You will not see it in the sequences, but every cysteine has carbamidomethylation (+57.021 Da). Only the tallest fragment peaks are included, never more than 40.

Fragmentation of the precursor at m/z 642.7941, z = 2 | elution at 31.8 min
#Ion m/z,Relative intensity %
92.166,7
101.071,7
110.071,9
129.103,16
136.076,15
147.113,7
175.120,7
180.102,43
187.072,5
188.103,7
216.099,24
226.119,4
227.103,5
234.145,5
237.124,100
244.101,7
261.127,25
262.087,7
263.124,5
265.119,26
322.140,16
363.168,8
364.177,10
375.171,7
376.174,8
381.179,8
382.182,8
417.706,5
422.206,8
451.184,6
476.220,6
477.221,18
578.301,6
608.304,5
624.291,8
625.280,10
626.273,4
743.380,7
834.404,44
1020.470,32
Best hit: TYGEPESVGMSK 99%
Modifications: none
Elemental formula: C54H85N13O21S
Calculated monoisotopic mass: 1283.5704 Da
Error: +2.6 ppm
Protein match: Emerin (Emd, O08579)
Protein positions: 105-116
Organism: Mus musculus
Residues the ladder does not order: T1-Y2, P5-E6, S7-V8, G9-M10
Annotated peaks: {"129.10": "y1-H2O", "136.08": "Imm-Y", "147.11": "y1", "187.07": "internal-GE", "227.10": "internal-EP", "234.15": "y2", "237.12": "a2", "265.12": "b2", "322.14": "b3", "375.17": "internal-SVGM", "417.71": "y8²⁺", "422.21": "y4", "451.18": "b4", "608.30": "y6", "834.40": "y8", "1020.47": "y10"}

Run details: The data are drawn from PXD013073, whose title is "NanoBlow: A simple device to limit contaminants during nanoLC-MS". The sample material stems from Mus musculus. Conditions of this sample: material: brain tryptic digest; dose: 100 ng peptide injected. The digest was prepared with trypsin. Recorded with HCD fragmentation (instrument: Q Exactive).